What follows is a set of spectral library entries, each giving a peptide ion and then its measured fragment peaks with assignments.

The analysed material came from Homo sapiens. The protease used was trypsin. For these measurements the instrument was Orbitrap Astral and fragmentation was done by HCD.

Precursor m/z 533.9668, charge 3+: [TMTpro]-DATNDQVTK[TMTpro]
110.071 <23> | 159.092 <86>
175.119 <25> | 183.112 <35>
198.087 <29> [internal TN-H2O] | 207.643 <45>
212.069 <33> | 216.098 <23> [internal TN]
221.639 <55> | 223.141 <34>
226.082 <22> | 230.077 <125> [internal ND]
230.170 <80> | 233.180 <29>
244.092 <66> [internal DQ] | 264.658 <24>
273.662 <116> | 276.688 <37> [y2²⁺]
287.170 <26> | 287.661 <153>
289.160 <35> | 296.667 <31>
298.139 <23> | 300.674 <35>
305.215 <72> [cleaved tag] | 312.155 <25>
314.098 <28> | 314.673 <46>
331.125 <48> [internal TND] | 344.682 <75>
349.181 <59> | 384.699 <35>
388.200 <22> | 402.197 <67>
402.693 <26> | 411.201 <90>
420.241 <215> [b1] | 448.705 <25>
451.320 <374> [y1] | 463.282 <22> [a2]
484.736 <26> | 491.278 <403> [b2]
524.764 <41> | 548.299 <71>
551.363 <45> | 552.367 <1000> [y2]
553.377 <26> | 564.331 <30> [a3]
574.315 <143> [b3-H2O] | 592.325 <271> [b3]
609.353 <22> | 628.318 <40>
633.423 <26> [y3-H2O] | 646.321 <30>
651.437 <182> [y3] | 656.302 <23>
678.372 <41> [a4] | 688.362 <23> [b4-H2O]
706.369 <207> [b4] | 804.372 <26> [b5-NH3]
821.394 <254> [b5] | 921.457 <27> [a6]
949.452 <120> [b6] | 972.459 <22>
Match probability: 0.99

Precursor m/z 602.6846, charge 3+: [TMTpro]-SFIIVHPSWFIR
110.071 <818> [imm H] | 120.080 <62> [imm F]
155.162 <58> | 175.119 <310> [y1]
209.141 <56> | 230.169 <56>
270.658 <56> | 274.119 <64> [internal SW]
309.667 <66> | 323.223 <66>
327.203 <87> | 334.155 <54> [internal WF]
353.159 <83> | 381.186 <55>
392.250 <56> [b1] | 412.309 <141>
430.759 <131> | 442.765 <96>
451.318 <160> | 461.237 <78>
471.751 <58> [y7²⁺] | 500.272 <57>
501.314 <158> [b6²⁺] | 525.409 <98>
535.781 <130> | 539.313 <793> [b2]
584.847 <71> | 585.214 <69>
604.325 <57> [y4-NH3] | 626.852 <88>
651.420 <60> | 652.400 <779> [b3]
677.343 <73> | 703.428 <54>
708.380 <166> [y5] | 722.453 <133>
732.950 <145> | 734.427 <127>
741.466 <60> | 744.377 <57>
746.588 <155> | 751.369 <73>
751.423 <58> | 755.376 <55>
765.480 <256> [b4] | 766.499 <284>
768.377 <54> | 790.439 <103>
799.403 <237> | 805.435 <1000> [y6]
830.898 <81> | 833.192 <105>
863.554 <70> | 864.555 <149> [b5]
864.588 <77> | 868.710 <66>
937.746 <266> | 942.489 <122> [y7]
995.566 <58> | 1022.637 <73>
1105.617 <70> | 1155.643 <72>
1169.705 <113> | 1228.084 <145>
Match probability: 0.99

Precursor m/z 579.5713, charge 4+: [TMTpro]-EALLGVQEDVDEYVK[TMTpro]
120.080 <139> | 136.076 <513> [imm Y]
258.108 <128> | 351.189 <123>
451.320 <1000> [y1] | 452.331 <127>
505.293 <287> [b2] | 550.392 <207> [y2]
566.301 <106> | 576.071 <248>
606.362 <187> | 618.376 <157> [b3]
649.661 <138> | 665.985 <166>
668.060 <191> | 677.394 <157>
705.852 <111> [y9-H2O²⁺] | 707.872 <107>
707.916 <117> | 719.860 <135>
731.459 <134> [b4] | 745.097 <165>
772.758 <117> | 777.757 <356>
785.472 <353> | 788.486 <341> [b5]
790.483 <105> | 793.196 <169>
794.721 <115> | 795.879 <135>
802.407 <219> | 804.624 <140>
805.528 <387> | 830.433 <156>
837.465 <129> | 838.007 <269>
844.925 <104> | 866.738 <113>
884.505 <144> | 887.548 <125> [b6]
905.851 <104> | 906.515 <142>
919.669 <168> | 940.329 <279>
952.554 <127> | 983.790 <148>
994.991 <126> | 1005.025 <109>
1011.515 <233> | 1019.013 <132>
1063.267 <155> | 1096.272 <123>
1111.277 <120> | 1122.555 <142>
1147.620 <131> | 1168.940 <105>
1191.603 <205> | 1208.896 <153>
1255.885 <132> | 1278.174 <342>
1296.127 <133> | 1367.359 <188>
1457.637 <236> | 1518.672 <168>
Match probability: 0.99